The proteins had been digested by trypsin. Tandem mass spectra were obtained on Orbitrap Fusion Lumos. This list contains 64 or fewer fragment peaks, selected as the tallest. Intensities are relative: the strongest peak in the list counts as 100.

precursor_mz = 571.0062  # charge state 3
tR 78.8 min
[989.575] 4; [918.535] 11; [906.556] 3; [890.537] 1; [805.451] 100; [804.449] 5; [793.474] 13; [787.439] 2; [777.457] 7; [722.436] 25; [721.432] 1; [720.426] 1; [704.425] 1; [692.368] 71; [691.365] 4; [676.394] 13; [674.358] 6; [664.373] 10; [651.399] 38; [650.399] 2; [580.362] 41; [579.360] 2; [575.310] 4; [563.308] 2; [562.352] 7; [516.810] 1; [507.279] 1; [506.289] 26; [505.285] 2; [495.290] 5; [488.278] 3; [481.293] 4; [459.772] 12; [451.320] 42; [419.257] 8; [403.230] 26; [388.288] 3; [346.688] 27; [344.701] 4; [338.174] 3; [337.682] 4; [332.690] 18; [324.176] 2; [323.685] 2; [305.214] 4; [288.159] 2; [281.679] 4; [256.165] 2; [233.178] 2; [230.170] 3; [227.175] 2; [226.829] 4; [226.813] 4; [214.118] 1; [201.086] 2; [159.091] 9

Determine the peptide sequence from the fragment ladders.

The uncharged mass of the precursor at m/z 571.0062 (3+) is 1709.997 Da.

y series, C-terminal residue first, counted from water plus a proton (19.018):
y1 451.320: +432.302 = K(+304.21)
y2 580.362: +129.042 = E
y3 651.399: +71.037 = A
y4 722.436: +71.037 = A
y5 793.474: +71.038 = A
y6 906.556: +113.082 = L/I
The whole peptide (MH+) lies 804.45 above the last y ion, matching a stretch that the mass alone does not identify

b series read N-terminus first; origin at a proton (1.007):
b1 419.257: +418.250 = N with the terminal +304.21
b2 506.289: +87.032 = S
b3 692.368: +186.079 = W
b4 805.451: +113.083 = L/I
b5 918.535: +113.084 = L/I
b6 989.575: +71.040 = A

The matched peptide reads (+304.21)-NSWLLAAAEK(+304.21) and has a calculated mass of 1709.996 Da. The steps do not tell L from I, so the letters chosen there are not shown by the ladders.

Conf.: 0.99
Marked peaks: 805.451 b4; 692.368 b3; 451.320 y1; 580.362 y2; 651.399 y3; 506.289 b2; 722.436 y4; 793.474 y5; 918.535 b5; 664.373 a3; 159.091 imm W; 419.257 b1; 562.352 y2-H2O; 777.457 a4; 674.358 b3-H2O; 305.214 tag ion; 281.679 y2-H2O++; 989.575 b6; 906.556 y6; 488.278 b2-H2O; 256.165 internal-LAA; 227.175 internal-LL; 787.439 b4-H2O; 201.086 internal-AE; 214.118 internal-AAA; 704.425 y4-H2O; 890.537 a5